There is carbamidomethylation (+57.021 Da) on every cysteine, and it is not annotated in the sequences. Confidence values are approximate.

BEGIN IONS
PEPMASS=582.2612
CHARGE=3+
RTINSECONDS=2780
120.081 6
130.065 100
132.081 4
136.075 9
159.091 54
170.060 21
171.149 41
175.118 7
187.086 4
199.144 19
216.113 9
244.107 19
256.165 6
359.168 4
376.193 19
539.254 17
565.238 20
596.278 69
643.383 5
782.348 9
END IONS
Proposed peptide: VVGWYDNEWGYSNR [99%]
Elemental formula: C80H105N21O24
Precursor mass error: -1.4 ppm
Protein: Glyceraldehyde-3-phosphate dehydrogenase (RAM_14220, A0A9R0NVE4)
Position in protein: 308-321
Protein's organism: Amycolatopsis mediterranei
Order not shown by the fragments: W4-E8, S12-N13
Ions assigned: 136.075 is imm(Y); 159.091 is imm(W); 171.149 is a2; 175.118 is y1; 199.144 is b2; 216.113 is int GW-28; 244.107 is int GW; 256.165 is b3; 359.168 is y3-17; 376.193 is y3; 539.254 is y4; 596.278 is y5; 782.348 is y6

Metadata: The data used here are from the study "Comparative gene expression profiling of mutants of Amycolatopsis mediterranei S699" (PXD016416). The sample originates from Amycolatopsis mediterranei S699. Conditions of this sample: material: cells. The sample was digested using trypsin. MS/MS acquired on Q Exactive.